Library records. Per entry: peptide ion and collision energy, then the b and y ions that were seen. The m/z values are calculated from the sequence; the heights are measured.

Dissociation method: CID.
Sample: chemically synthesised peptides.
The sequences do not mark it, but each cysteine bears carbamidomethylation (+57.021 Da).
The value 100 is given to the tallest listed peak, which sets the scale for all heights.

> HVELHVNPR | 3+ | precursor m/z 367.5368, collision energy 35
(175.119 6) (y1)
(237.135 16) (b2)
(243.145 3) (y4 2+)
(272.172 21) (y2)
(308.664 82) (b5 2+)
(311.675 46) (y5 2+)
(358.198 9) (b6 2+)
(368.217 2) (y6 2+)
(386.215 53) (y3)
(415.219 12) (b7 2+)
(432.738 11) (y7 2+)
(479.261 34) (b4)
(482.272 32) (y8 2+)
(485.283 100) (y4)
(616.320 15) (b5)
(622.342 5) (y5)
(735.426 2) (y6)

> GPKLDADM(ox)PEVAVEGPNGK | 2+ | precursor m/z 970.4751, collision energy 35
(396.261 17) (b4)
(415.230 6) (y4)
(472.251 49) (y5)
(511.287 20) (b5)
(582.325 11) (b6)
(601.294 37) (y6)
(679.816 9) (y13 2+)
(697.352 69) (b7)
(700.362 26) (y7)
(771.400 49) (y8)
(844.387 49) (b8)
(868.912 6) (b17 2+)
(870.468 20) (y9)
(893.438 46) (y17 2+)
(897.422 3) (b18 2+)
(999.511 6) (y10)
(1070.482 11) (b10)
(1096.563 100) (y11)
(1169.551 37) (b11)
(1240.588 17) (b12)
(1243.599 77) (y12)
(1339.656 37) (b13)
(1358.626 20) (y13)
(1429.663 26) (y14)
(1468.699 49) (b14)
(1525.720 9) (b15)
(1544.690 26) (y15)
(1657.774 17) (y16)

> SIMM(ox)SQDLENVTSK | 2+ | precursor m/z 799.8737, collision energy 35
(234.145 3) (y2)
(332.164 2) (b3)
(335.193 23) (y3)
(434.261 7) (y4)
(479.199 8) (b4)
(548.304 22) (y5)
(566.231 3) (b5)
(634.295 10) (y11 2+)
(677.346 24) (y6)
(694.290 7) (b6)
(699.816 100) (y12 2+)
(756.358 3) (y13 2+)
(790.430 41) (y7)
(809.317 3) (b7)
(905.457 24) (y8)
(922.401 7) (b8)
(1033.516 15) (y9)
(1051.443 9) (b9)
(1120.548 29) (y10)
(1165.486 4) (b10)
(1264.555 31) (b11)
(1267.583 12) (y11)
(1365.603 7) (b12)
(1398.624 4) (y12)
(1452.635 4) (b13)

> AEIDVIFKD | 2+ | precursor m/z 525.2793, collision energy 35
(201.087 41) (b2)
(262.140 32) (y2)
(311.184 3) (y5 2+)
(314.171 24) (b3)
(409.208 36) (y3)
(425.239 26) (y7 2+)
(429.198 45) (b4)
(458.761 100) (b8 2+)
(489.761 12) (y8 2+)
(621.361 12) (y5)
(641.350 57) (b6)
(736.388 44) (y6)
(788.419 67) (b7)
(849.472 86) (y7)
(916.514 33) (b8)

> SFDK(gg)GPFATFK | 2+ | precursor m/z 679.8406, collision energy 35
(235.108 4) (b2)
(294.181 9) (y2)
(350.135 6) (b3)
(355.697 1) (y6 2+)
(395.229 19) (y3)
(466.266 13) (y4)
(505.277 39) (y8 2+)
(533.254 2) (b9 2+)
(562.790 77) (y9 2+)
(592.273 32) (b4)
(613.334 6) (y5)
(636.325 6) (y10 2+)
(649.294 17) (b5)
(710.387 32) (y6)
(767.409 100) (y7)
(893.415 9) (b7)
(964.452 17) (b8)
(1009.547 15) (y8)
(1065.500 9) (b9)
(1124.573 15) (y9)
(1212.568 7) (b10)

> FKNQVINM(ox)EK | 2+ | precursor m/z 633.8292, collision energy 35
(276.155 59) (y2)
(390.214 3) (b3)
(422.737 100) (b7 2+)
(423.191 15) (y3)
(439.226 6) (y7 2+)
(496.255 42) (b8 2+)
(518.272 4) (b4)
(560.295 3) (y9 2+)
(560.776 2) (b9 2+)
(617.341 3) (b5)
(730.425 2) (b6)
(844.468 2) (b7)
(877.445 3) (y7)
(991.503 61) (b8)
(1120.546 39) (b9)

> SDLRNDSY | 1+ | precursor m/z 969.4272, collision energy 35
(472.251 9) (b4)
(586.294 31) (b5)
(654.284 2) (y5)
(701.321 100) (b6)
(767.368 5) (y6)
(788.353 9) (b7)

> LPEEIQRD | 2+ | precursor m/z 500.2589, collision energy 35
(211.144 4) (b2)
(290.146 5) (y2)
(340.187 3) (b3)
(418.204 9) (y3)
(433.740 13) (b7 2+)
(443.717 100) (y7 2+)
(469.229 6) (b4)
(531.289 7) (y4)
(582.313 3) (b5)
(660.331 8) (y5)
(710.372 2) (b6)
(789.374 16) (y6)
(886.427 5) (y7)

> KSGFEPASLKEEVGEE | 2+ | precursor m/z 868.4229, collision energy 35
(277.103 2) (y2)
(334.124 2) (y3)
(420.224 7) (b4)
(433.193 9) (y4)
(459.240 2) (b9 2+)
(523.287 3) (b10 2+)
(545.767 3) (y10 2+)
(549.267 47) (b5)
(562.235 4) (y5)
(587.809 5) (b11 2+)
(594.293 5) (y11 2+)
(646.320 5) (b6)
(652.330 16) (b12 2+)
(658.814 4) (y12 2+)
(691.278 9) (y6)
(701.864 57) (b13 2+)
(717.357 23) (b7)
(730.375 18) (b14 2+)
(732.349 3) (y13 2+)
(760.859 2) (y14 2+)
(794.896 100) (b15 2+)
(804.389 37) (b8)
(819.373 26) (y7)
(917.473 49) (b9)
(932.457 12) (y8)
(1019.489 15) (y9)
(1045.568 28) (b10)
(1090.526 5) (y10)
(1174.610 15) (b11)
(1187.579 82) (y11)
(1303.653 23) (b12)
(1316.622 8) (y12)
(1402.721 6) (b13)
(1459.743 3) (b14)
(1463.690 2) (y13)
(1520.712 7) (y14)
(1607.744 9) (y15)